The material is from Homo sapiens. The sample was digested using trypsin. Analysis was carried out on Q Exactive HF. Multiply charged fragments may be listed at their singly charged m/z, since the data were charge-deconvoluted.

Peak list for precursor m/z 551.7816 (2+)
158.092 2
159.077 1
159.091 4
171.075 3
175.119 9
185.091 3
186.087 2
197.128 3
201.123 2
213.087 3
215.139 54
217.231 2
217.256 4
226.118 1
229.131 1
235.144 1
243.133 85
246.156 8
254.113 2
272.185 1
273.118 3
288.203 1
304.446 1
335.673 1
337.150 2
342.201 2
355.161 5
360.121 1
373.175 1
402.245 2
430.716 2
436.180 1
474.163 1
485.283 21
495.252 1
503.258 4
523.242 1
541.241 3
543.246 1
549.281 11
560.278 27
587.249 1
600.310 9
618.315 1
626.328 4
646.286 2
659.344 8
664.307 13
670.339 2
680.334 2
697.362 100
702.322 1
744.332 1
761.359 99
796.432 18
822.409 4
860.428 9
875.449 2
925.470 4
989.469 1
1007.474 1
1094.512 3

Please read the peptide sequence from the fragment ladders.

The precursor has m/z 551.7816 and charge 2+, which gives a neutral mass of 1101.549 Da.

The y series is read from the C-terminus and starts from water plus a proton (19.018):
y1 175.119: +156.101 = R
y2 288.203: +113.084 = L/I
y3 402.245: +114.042 = N
y4 549.281: +147.036 = M(+15.99)
y5 664.307: +115.026 = D
y6 761.359: +97.052 = P
y7 860.428: +99.069 = V
y8 989.469: +129.041 = E
Step from the final y ion to the whole peptide (MH+): 113.09 = L/I

Series: b; read from: N-terminus; start: a proton (1.007):
b2 243.133: +242.126 = maybe E + L/I, or K + N; order not shown
b3 342.201: +99.068 = V

The matching peptide is LEVPDM(ox)NIR; 1101.549 Da is its calculated mass. Caveat: nothing in these steps tells L from I.

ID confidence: high, 99%
Matched peaks:
- y_1-NH3, 158.092
- y_1, 175.119
- int. PD-CO, 185.091
- int. VP, 197.128
- int. PD, 213.087
- a_2, 215.139
- b_2, 243.133
- y_2, 288.203
- b_3, 342.201
- int. PDM(ox), 360.121
- y_3, 402.245
- y_7 2+, 430.716
- int. PDM(ox)N, 474.163
- y_4-CH4SO, 485.283
- y_4, 549.281
- int. PDM(ox)NI, 587.249
- y_5-CH4SO, 600.310
- y_5, 664.307
- y_6-CH4SO, 697.362
- y_6-NH3, 744.332
- y_6, 761.359
- y_7-CH4SO, 796.432
- y_7, 860.428
- y_8-CH4SO, 925.470
- y_8, 989.469